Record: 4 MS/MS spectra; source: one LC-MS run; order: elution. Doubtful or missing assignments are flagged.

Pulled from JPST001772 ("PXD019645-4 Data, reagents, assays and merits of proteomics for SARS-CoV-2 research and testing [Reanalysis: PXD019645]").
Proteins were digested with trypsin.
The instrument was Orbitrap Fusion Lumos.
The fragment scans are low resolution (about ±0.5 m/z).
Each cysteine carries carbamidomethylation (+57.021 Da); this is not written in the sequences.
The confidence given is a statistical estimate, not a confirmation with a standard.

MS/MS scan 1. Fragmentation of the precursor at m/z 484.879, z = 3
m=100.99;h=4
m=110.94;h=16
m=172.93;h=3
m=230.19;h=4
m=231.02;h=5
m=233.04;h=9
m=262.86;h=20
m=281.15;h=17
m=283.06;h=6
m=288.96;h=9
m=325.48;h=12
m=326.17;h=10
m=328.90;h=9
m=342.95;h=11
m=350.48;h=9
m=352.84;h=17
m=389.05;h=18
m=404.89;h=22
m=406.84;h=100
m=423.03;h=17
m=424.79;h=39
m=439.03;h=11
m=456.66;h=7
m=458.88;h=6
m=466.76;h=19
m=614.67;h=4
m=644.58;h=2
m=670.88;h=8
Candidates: unidentified
Precursor neutral mass: 1451.615 Da

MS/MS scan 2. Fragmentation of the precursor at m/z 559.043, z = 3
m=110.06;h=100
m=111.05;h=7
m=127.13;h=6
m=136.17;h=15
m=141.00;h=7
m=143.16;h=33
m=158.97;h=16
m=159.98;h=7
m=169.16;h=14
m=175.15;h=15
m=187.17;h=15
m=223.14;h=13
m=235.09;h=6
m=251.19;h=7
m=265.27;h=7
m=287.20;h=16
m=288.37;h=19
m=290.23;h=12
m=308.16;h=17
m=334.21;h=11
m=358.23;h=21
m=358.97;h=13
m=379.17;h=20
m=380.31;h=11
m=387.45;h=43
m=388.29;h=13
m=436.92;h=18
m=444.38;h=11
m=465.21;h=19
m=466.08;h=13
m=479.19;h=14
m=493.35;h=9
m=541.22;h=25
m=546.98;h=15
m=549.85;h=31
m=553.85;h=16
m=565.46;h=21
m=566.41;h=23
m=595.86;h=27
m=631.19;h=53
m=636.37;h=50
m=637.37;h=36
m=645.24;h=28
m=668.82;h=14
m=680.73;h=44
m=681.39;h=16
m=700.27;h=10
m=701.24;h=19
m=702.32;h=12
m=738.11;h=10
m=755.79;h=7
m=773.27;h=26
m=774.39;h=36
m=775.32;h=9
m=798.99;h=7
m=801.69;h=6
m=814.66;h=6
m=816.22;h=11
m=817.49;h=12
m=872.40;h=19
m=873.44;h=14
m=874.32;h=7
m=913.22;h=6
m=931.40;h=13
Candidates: no reliable match
Precursor neutral mass: 1674.107 Da

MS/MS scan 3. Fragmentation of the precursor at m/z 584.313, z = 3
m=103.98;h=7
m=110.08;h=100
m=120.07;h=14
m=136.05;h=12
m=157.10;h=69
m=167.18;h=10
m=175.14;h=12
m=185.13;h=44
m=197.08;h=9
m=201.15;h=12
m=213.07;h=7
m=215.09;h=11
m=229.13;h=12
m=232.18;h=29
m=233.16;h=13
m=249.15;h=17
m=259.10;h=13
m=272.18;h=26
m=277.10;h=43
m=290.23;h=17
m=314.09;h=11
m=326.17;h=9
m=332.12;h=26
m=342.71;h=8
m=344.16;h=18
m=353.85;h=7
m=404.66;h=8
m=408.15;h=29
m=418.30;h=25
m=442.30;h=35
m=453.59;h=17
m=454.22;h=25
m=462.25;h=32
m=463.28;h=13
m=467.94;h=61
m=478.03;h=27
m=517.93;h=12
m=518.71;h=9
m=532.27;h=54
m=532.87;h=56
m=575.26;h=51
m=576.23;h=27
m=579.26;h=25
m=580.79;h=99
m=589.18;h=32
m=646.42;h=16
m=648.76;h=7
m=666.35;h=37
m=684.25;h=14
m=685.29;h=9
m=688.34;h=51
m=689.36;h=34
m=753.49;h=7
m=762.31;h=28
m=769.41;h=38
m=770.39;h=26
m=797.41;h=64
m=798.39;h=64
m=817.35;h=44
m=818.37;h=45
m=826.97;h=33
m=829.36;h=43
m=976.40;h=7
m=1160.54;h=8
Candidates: no reliable match
Precursor neutral mass: 1749.917 Da

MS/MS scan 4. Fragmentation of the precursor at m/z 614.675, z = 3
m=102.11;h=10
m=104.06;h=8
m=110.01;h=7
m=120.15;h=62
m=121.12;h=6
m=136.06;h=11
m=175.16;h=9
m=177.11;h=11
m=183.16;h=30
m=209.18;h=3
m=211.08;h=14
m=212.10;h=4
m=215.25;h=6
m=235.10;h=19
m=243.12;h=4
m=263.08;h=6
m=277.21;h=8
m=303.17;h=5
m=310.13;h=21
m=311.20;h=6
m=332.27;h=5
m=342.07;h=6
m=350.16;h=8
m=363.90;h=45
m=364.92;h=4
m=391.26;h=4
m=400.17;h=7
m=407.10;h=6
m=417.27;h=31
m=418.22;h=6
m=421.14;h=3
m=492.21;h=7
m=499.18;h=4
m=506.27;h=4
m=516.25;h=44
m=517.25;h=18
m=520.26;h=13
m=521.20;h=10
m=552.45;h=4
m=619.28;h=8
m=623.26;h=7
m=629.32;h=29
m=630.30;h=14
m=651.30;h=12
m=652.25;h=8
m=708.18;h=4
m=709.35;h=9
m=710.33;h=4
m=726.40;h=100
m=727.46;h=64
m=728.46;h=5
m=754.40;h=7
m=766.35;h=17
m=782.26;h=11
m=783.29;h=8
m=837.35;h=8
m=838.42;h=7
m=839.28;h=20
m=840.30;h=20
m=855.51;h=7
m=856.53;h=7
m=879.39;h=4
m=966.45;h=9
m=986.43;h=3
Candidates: unassigned
Precursor neutral mass: 1841.003 Da